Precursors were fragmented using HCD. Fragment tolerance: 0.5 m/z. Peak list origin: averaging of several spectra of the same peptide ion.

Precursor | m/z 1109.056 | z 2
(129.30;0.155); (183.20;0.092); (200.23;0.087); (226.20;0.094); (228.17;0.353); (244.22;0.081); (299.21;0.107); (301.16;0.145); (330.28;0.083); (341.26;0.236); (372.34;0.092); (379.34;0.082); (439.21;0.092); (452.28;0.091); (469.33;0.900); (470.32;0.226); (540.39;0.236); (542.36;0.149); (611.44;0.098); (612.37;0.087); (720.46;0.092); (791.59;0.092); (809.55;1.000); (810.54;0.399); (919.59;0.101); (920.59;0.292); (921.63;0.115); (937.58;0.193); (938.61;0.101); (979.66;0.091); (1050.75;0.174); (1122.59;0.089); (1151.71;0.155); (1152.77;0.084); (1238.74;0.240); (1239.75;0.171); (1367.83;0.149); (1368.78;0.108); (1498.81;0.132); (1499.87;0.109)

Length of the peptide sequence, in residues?
Residue count: 21.

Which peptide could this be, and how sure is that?
LNIAC[Carbamidomethyl]FMESTLQPTAAPAGPK (99%)

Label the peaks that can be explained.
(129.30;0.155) unassigned; (183.20;0.092) unassigned; (200.23;0.087) a2; (226.20;0.094) y2-H2O; (228.17;0.353) b2; (244.22;0.081) y2; (299.21;0.107) unassigned; (301.16;0.145) y3; (330.28;0.083) unassigned; (341.26;0.236) b3; (372.34;0.092) y4; (379.34;0.082) unassigned; (439.21;0.092) unassigned; (452.28;0.091) y5-NH3; (469.33;0.900) y5; (470.32;0.226) y5 iso1; (540.39;0.236) y6; (542.36;0.149) unassigned; (611.44;0.098) y7; (612.37;0.087) unassigned; (720.46;0.092) unassigned; (791.59;0.092) y9-H2O; (809.55;1.000) y9; (810.54;0.399) y9 iso1; (919.59;0.101) y10-H2O; (920.59;0.292) y10-NH3; (921.63;0.115) y10-NH3 iso1; (937.58;0.193) y10; (938.61;0.101) y10 iso1; (979.66;0.091) b8; (1050.75;0.174) y11; (1122.59;0.089) unassigned; (1151.71;0.155) y12; (1152.77;0.084) y12 iso1; (1238.74;0.240) y13; (1239.75;0.171) y13 iso1; (1367.83;0.149) y14; (1368.78;0.108) y14 iso1; (1498.81;0.132) y15; (1499.87;0.109) y15 iso1

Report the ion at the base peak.
Peak at m/z 809.55, assigned y9: the last 9 residues (PTAAPAGPK), charge 1+.